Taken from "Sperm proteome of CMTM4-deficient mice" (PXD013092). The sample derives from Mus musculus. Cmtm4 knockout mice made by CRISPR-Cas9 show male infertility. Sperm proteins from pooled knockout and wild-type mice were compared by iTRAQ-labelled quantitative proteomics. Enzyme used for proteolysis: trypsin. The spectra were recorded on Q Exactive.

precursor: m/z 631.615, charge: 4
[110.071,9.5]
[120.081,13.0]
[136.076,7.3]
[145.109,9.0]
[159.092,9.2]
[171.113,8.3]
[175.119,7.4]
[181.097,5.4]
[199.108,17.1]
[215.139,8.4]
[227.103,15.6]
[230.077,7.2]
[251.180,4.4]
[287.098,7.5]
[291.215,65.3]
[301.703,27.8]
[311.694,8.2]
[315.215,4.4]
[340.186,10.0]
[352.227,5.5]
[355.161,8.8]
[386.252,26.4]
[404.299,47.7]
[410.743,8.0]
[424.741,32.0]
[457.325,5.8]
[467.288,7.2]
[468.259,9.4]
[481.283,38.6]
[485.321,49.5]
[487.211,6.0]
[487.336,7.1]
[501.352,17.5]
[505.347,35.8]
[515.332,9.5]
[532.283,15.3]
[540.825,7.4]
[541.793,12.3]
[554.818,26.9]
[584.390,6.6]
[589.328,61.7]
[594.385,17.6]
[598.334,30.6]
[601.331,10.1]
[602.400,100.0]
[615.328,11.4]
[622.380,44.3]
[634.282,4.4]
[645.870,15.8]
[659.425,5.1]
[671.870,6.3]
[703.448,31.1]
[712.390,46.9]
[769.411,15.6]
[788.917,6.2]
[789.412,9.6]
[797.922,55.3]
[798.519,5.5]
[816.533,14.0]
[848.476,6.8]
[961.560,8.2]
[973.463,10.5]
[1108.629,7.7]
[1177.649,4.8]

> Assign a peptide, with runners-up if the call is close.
{"(+144.10)-GIAVHPELFSIDNGLLTPTLK(+144.10)": 0.99}

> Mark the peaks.
| m/z | ion |
|---|---|
| 110.071 | Imm-H |
| 120.081 | Imm-F |
| 145.109 | tag ion |
| 171.113 | int AV |
| 181.097 | int TP-H2O |
| 199.108 | int TP |
| 215.139 | int LT |
| 227.103 | int PE |
| 230.077 | int DN |
| 287.098 | int DNG |
| 291.215 | y1 |
| 301.703 | y4^2 |
| 311.694 | b5^2 |
| 315.215 | b2 |
| 340.186 | int PEL |
| 352.227 | y5^2 |
| 386.252 | b3 |
| 404.299 | y2 |
| 424.741 | b7^2 |
| 457.325 | a4 |
| 481.283 | b8^2 |
| 485.321 | b4 |
| 487.336 | y3-H2O |
| 505.347 | y3 |
| 554.818 | b9^2 |
| 584.390 | y4-H2O |
| 589.328 | b10-H2O^2 |
| 594.385 | a5 |
| 598.334 | b10^2 |
| 602.400 | y4 |
| 622.380 | b5 |
| 645.870 | b11-H2O^2 |
| 703.448 | y5 |
| 712.390 | b12^2 |
| 769.411 | b13^2 |
| 788.917 | b14-H2O^2 |
| 789.412 | b14-NH3^2 |
| 797.922 | b14^2 |
| 798.519 | y6-H2O |
| 816.533 | y6 |
| 848.476 | b7 |
| 961.560 | b8 |
| 1108.629 | b9 |
| 1177.649 | b10-H2O |